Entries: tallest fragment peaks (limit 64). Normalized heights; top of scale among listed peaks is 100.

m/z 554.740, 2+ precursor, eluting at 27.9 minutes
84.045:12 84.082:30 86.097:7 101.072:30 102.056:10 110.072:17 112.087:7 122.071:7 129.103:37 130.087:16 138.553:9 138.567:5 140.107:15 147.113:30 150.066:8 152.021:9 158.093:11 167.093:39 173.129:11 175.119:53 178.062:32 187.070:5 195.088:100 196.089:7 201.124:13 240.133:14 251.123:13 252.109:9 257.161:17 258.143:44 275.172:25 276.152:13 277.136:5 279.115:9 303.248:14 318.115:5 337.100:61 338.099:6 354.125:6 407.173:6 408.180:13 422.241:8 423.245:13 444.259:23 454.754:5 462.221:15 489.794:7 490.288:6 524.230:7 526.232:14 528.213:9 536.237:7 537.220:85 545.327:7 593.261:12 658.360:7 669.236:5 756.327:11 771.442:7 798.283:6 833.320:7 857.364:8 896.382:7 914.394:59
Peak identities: imm E-H2O at 84.045, imm K-NH3 at 84.082, imm E at 102.056, imm H at 110.072, y1-H2O+ at 129.103, y1-NH3+ at 130.087, y1+ at 147.113, a2+ at 167.093, b2+ at 195.088, b3+ at 252.109, y2-H2O+ at 258.143, y2+ at 276.152, y4+ at 462.221, y9++ at 526.232, y5+ at 593.261, y6+ at 756.327, b8+ at 833.320, y7+ at 857.364, y8-H2O+ at 896.382, y8+ at 914.394
Top hit: GHGTYMGEEK
Conf.: confident, 99%
Elemental formula: C46H69N13O17S
Matched intensity: 44%
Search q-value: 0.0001
Precursor neutral mass: 1107.465 Da
Residues whose order the peaks leave open: G7-E8

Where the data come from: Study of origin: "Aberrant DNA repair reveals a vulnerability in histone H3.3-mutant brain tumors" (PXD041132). The sample was sourced from Homo sapiens. Experimental condition: strain: U2OS; material: cells (histone gel bands from total extract). For digestion, trypsin was used. MS/MS on Q Exactive HF, fragmentation by HCD.